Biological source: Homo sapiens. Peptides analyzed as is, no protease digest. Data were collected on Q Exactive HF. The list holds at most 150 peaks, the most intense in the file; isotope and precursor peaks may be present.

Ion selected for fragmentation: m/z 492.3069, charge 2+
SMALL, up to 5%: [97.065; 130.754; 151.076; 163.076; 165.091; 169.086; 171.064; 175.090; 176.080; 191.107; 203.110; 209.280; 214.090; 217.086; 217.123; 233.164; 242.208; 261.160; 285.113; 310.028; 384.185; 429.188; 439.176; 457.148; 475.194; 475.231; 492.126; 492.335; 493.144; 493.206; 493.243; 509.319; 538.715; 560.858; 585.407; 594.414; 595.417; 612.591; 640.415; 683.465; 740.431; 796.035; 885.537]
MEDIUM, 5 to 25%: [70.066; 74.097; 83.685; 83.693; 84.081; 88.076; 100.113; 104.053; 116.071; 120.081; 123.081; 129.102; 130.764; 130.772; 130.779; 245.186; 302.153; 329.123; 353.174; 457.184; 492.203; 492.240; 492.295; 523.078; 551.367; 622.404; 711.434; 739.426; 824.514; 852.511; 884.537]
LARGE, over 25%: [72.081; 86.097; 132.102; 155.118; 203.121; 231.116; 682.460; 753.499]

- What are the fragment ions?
  132.102 (y1 +L), 245.186 (y2 +L), 585.407 (y5 +RAL), 682.460 (y6 +P), 753.499 (y7 +A), 884.537 (y8 +M), 231.116 (b2 +VM), 302.153 (b3 +A), 739.426 (b7), 852.511 (b8 +L), 203.121 (a2), 711.434 (a7), 824.514 (a8), 551.367 (PRALL internal), 70.066 (Imm-P), 72.081 (Imm-V), 86.097 (Imm-L/I), 104.053 (Imm-M), 683.465 (y6 iso1), 740.431 (b7 iso1), 885.537 (y8 iso1)

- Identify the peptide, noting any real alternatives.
  1. VMAPRALLL (99%)